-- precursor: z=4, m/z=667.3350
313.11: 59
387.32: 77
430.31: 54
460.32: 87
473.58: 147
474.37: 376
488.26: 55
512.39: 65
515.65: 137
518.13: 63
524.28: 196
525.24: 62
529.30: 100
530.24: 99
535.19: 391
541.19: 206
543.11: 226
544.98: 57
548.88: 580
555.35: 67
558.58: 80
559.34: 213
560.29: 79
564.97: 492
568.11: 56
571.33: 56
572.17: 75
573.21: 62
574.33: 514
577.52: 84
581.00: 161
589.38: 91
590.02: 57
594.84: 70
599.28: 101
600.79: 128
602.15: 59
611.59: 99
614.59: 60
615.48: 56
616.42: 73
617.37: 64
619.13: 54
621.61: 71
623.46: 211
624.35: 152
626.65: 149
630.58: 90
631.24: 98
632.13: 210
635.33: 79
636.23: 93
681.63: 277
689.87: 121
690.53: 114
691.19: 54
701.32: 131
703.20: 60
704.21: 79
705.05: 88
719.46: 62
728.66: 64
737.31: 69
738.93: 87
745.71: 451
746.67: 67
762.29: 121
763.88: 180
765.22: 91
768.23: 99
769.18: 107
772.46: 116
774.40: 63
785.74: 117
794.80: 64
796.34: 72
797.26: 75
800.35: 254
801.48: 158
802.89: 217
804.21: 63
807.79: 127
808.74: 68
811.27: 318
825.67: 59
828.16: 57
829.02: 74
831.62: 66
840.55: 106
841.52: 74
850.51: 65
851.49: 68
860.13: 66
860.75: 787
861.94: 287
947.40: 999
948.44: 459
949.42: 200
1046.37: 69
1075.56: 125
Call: SPKFVKSGDAC(+57.02)IAKMVPSKPMC(+57.02)VE (firm)
Modifications: carbamidomethylation on C11 and carbamidomethylation on C22 | Chemical formula: C115H192N30O34S4 | Mass error: +0.3 ppm | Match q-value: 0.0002 | Measured neutral mass: 2665.311 Da | Order not shown by the fragments: S1-K3, K6-S7, G8-A13, K14-M15, S18-K19, P20-E24
Ions assigned:
ion	m/z
b3	313.11
b4	460.32
b15 3+ or b5-H2O	541.19
b5	559.34
b5 iso1	560.29
y15 3+ or b16 3+	574.33
b11 2+ or y10 2+	589.38
y5	635.33
b13 2+	681.63
y13 2+ or b14 2+	745.71
b7	774.40
b15 2+	811.27
y7	850.51
y8	947.40
y8 iso1	948.44

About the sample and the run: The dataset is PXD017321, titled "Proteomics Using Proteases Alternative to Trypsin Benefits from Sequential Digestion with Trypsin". This sample is of Schizosaccharomyces pombe OY26 origin. Sample details: strain: oy26; material: whole cell lysate; extract: in-gel digest with GluC. Enzyme used for proteolysis: Glu-C. Acquisition details: instrument LTQ Orbitrap Elite, fragmentation CID. Fragment m/z values are accurate only to about 0.5.